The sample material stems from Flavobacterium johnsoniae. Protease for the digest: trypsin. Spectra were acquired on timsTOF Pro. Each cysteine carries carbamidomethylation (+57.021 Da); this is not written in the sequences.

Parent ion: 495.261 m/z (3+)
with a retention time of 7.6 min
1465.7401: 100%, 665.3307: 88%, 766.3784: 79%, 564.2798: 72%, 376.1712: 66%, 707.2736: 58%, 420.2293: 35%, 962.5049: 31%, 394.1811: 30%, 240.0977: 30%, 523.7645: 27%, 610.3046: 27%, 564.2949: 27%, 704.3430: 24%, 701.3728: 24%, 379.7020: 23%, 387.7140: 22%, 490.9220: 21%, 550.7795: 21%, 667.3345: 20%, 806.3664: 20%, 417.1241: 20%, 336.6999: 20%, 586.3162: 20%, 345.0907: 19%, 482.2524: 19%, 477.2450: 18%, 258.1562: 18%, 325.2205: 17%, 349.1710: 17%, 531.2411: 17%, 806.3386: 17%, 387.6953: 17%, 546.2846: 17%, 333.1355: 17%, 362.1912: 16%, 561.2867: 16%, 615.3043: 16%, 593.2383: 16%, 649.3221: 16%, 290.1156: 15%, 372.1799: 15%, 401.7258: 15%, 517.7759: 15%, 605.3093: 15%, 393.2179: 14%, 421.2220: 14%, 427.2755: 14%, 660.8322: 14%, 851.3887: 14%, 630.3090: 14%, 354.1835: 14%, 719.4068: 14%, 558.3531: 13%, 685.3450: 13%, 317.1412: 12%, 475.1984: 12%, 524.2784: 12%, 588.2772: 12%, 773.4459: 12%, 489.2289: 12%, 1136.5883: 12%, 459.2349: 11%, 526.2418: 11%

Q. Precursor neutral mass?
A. By the relation M = (m/z − 1.00728) × 3, M is 1482.761 Da.

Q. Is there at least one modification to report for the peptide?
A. None to report.

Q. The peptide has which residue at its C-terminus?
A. The residue is lysine (K).

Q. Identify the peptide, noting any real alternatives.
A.
#1 QQHKPVTTSGAMAK 0.99

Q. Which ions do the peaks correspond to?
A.
665.3307,y7
766.3784,y8
564.2798,y6
376.1712,b3-H2O
420.2293,y4
962.5049,y10
394.1811,b3
240.0977,b2-NH3
523.7645,b10-H2O(2+)
701.3728,b6-NH3
477.2450,y5
660.8322,b13-NH3(2+)

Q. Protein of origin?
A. Cyclohex-1-ene-1-carbonyl-CoA dehydrogenase (BKM63_10785, A0A1J7BTS1), residues 307 to 320 (other genes whose proteins hold it: 1).

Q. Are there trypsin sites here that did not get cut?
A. No, none.

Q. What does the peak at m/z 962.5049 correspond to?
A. m/z 962.5049, ion y10, the last 10 residues (PVTTSGAMAK), charge 1+.